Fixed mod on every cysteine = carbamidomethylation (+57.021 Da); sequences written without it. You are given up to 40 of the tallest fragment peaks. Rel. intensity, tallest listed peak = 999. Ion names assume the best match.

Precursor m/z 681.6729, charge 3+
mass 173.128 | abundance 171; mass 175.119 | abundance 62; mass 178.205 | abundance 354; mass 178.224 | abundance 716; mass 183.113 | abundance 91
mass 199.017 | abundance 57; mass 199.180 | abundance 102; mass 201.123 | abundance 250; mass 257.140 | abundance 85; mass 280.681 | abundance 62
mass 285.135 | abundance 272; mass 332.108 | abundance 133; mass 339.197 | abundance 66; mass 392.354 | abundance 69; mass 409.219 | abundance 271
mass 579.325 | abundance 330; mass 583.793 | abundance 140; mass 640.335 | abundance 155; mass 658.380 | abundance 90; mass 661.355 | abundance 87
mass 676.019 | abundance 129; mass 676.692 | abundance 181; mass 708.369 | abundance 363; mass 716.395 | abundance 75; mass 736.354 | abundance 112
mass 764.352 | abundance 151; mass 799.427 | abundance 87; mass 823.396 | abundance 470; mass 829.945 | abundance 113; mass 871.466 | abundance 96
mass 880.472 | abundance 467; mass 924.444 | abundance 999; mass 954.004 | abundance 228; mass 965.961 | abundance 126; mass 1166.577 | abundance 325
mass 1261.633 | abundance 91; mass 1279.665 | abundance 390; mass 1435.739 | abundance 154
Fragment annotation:
ion	m/z
y1	175.119
y3	409.219
y5	579.325
y6	708.369
y7	823.396
y8	924.444
y9	1166.577
y9^2	583.793
y10	1279.665
y10^2	640.335
y12	1435.739
b2	201.123
b7	764.352
b2-18	183.113
a2	173.128
a7	736.354
internal SED	332.108
Matches:
#1 LSEDYGVLK(+114.04)TDEGIAYR	very high
Theoretical neutral mass: 2041.9956 Da | Mass error: +0.6 ppm | Cleavages seen: 10 of 16 | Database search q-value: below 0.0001 | Source protein: Peroxiredoxin-2 (PRDX2, P32119) | Location: 111-127 | Measured neutral mass: 2041.997 Da | Order not fixed by the main ion series: L1-S2, E3-Y5, G6-V7, G13-I14, A15-Y16

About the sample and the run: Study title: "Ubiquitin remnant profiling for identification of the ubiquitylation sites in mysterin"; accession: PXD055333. The sample was sourced from Homo sapiens. Experimental condition: strain: HEK293T; material: cells; genotype: mysterin RING finger mutant (H4014N) overexpression; extract: K-ε-GG ubiquitin remnant peptide enrichment. Digest: trypsin. Tandem mass spectra were obtained on Orbitrap Fusion Lumos by means of HCD fragmentation.